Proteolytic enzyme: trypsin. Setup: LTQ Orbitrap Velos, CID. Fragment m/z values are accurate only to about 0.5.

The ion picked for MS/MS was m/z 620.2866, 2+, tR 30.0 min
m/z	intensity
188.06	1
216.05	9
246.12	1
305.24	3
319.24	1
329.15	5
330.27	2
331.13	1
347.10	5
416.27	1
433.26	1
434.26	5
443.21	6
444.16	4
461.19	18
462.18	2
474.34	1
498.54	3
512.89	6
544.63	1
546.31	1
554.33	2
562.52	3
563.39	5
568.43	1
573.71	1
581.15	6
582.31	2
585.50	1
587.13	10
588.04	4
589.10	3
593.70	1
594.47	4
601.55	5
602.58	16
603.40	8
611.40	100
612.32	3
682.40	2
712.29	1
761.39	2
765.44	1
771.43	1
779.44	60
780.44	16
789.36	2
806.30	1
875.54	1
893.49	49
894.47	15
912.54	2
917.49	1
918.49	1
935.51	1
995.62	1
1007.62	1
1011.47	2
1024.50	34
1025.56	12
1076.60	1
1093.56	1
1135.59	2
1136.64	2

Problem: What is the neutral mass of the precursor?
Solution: That works out to 1238.559 Da: (m/z − 1.00728) × 2.

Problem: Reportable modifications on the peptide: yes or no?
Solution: No, there is none to report.

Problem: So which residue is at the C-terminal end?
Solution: K (lysine).

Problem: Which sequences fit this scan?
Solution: NTMNPTFEGTK
Confidence in the match: very strong, 99%

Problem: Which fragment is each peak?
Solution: 216.05 -> b2; 305.24 -> y3; 329.15 -> b3-H2O; 347.10 -> b3; 434.26 -> y4; 443.21 -> b4-H2O; 461.19 -> b4; 462.18 -> b4 iso1; 512.89 -> y9^2+; 611.40 -> precursor-H2O^2+; 779.44 -> y7; 780.44 -> y7 iso1; 789.36 -> b7-NH3; 893.49 -> y8; 894.47 -> y8 iso1; 1024.50 -> y9; 1025.56 -> y9 iso1

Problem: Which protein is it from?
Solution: Aspartokinase (dapG, Q18BI5), residues 237 to 247.

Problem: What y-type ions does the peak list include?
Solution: y3, y4, y7, y8 and y9.

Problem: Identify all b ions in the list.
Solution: b2, b3 and b4.